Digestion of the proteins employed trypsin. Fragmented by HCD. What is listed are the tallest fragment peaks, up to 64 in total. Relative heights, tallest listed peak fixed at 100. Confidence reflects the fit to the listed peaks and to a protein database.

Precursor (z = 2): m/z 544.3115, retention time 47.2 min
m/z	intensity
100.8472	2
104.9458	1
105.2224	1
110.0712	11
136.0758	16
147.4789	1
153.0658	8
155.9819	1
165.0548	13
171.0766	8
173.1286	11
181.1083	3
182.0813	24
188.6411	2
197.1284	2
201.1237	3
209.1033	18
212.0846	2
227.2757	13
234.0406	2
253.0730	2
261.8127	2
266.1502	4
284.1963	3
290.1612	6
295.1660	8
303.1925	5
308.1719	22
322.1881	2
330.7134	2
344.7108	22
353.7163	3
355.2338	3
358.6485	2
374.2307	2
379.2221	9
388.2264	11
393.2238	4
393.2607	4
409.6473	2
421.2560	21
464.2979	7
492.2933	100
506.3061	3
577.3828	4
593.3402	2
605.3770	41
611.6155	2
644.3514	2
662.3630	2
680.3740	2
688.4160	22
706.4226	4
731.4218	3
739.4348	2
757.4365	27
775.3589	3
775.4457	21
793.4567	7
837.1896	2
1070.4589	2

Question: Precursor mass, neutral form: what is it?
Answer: Take the m/z, subtract 1.00728, multiply what remains by 2, and you get 1086.608 Da.

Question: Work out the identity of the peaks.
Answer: 182.0813 y1 | 295.1660 y2 | 209.1033 b2 | 308.1719 b3 | 421.2560 b4 | 492.2933 b5 | 605.3770 b6 | 303.1925 b6(2+) | 706.4226 b7 | 353.7163 b7(2+) | 793.4567 b8 | 290.1612 b3-H2O | 688.4160 b7-H2O | 344.7108 b7-H2O(2+) | 775.4457 b8-H2O | 388.2264 b8-H2O(2+) | 181.1083 a2 | 393.2607 a4 | 464.2979 a5 | 577.3828 a6 | 173.1286 internal-SI-CO | 201.1237 internal-SI | 284.1963 internal-AVI | 355.2338 internal-AVIA | 110.0712 imm H | 136.0758 imm Y

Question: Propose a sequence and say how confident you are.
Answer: HAVIALTSIY 99%

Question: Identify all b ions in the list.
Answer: b2, b3, b4, b5, b6, b7 and b8.